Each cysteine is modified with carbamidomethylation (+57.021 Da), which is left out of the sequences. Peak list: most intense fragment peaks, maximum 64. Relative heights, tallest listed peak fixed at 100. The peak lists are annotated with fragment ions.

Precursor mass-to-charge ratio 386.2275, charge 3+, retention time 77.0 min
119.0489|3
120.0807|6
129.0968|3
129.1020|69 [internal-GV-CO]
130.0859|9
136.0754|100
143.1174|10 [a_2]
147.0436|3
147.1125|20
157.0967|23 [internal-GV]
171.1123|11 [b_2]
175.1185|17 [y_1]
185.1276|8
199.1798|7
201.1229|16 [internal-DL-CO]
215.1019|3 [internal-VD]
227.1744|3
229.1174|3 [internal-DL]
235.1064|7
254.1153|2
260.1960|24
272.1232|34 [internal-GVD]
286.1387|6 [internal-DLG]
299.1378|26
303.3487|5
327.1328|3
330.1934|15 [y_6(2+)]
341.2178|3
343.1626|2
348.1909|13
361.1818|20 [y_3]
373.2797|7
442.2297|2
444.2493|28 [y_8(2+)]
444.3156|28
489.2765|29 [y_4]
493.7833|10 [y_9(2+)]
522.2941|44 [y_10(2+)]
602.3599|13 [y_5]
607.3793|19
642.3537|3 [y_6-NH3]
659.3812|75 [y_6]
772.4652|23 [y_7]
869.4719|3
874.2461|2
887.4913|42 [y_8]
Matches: {"LGVDLGLKGER": 0.99}
PTMs: none; Elemental formula: C50H89N15O16; Share of listed intensity explained: 62%; Cleavages seen: 9 of 10; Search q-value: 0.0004; Measured neutral mass: 1155.661 Da; Residues whose order the peaks leave open: G9-E10

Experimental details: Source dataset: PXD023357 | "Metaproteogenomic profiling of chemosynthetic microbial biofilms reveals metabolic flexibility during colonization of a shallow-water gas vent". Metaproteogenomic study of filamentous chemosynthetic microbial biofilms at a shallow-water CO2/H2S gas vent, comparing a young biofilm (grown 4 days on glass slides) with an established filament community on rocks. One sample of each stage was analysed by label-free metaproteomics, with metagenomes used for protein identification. Sample conditions: organism: microbial mat metagenome (Epsilon- and Gammaproteobacteria); material: filamentous microbial biofilm; setting: shallow-water marine gas vent, about 3 m depth; extract: total protein, Laemmli buffer and urea, in-gel trypsin digest; method: label-free nanoLC-MS/MS, C18, Q Exactive HF, data-dependent acquisition. The digestion used trypsin.